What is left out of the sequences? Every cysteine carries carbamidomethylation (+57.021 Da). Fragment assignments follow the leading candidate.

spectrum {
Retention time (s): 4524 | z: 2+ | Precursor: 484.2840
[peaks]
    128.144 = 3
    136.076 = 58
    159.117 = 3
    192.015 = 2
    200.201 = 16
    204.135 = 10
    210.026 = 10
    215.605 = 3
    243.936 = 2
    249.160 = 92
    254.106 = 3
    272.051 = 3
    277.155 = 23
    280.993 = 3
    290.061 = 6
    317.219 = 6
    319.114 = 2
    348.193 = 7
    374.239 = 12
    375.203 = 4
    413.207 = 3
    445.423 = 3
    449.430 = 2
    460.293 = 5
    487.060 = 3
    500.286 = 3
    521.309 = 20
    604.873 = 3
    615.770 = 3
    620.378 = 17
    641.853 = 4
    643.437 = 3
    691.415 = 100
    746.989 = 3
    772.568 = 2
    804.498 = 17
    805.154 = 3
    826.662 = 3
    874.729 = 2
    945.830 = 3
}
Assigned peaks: y2 (204.135), y3 (317.219), y4 (374.239), y5 (521.309), y6 (620.378), y7 (691.415), y8 (804.498), b2 (277.155), b3 (348.193), a2 (249.160), internal AVFG (375.203), imm. Y (136.076)
Peptide call: YLAVFGLGK (high, 99%)
Mods: none; Theoretical neutral mass: 966.5539 Da; Error: -0.4 ppm; Backbone bonds with an ion: 7 of 8; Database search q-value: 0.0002; Protein: Probable cytosol aminopeptidase (pepA, A0A916NZ26); Neutral mass: 966.553 Da; Residues the ladder does not order: G8-K9

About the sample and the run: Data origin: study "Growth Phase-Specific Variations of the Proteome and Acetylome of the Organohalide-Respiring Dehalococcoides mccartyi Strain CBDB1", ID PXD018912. Organism: Dehalococcoides mccartyi CBDB1. The study examines how the proteome and the lysine acetylome of the organohalide-respiring bacterium Dehalococcoides mccartyi strain CBDB1 change across growth phases when it grows on 1,2,3-trichlorobenzene. Triplicate cultures were harvested in exponential and stationary phase. A second experiment also covered the inoculum and a control culture without electron acceptor, alongside transcript quantification of reductive dehalogenase genes. enzyme=trypsin.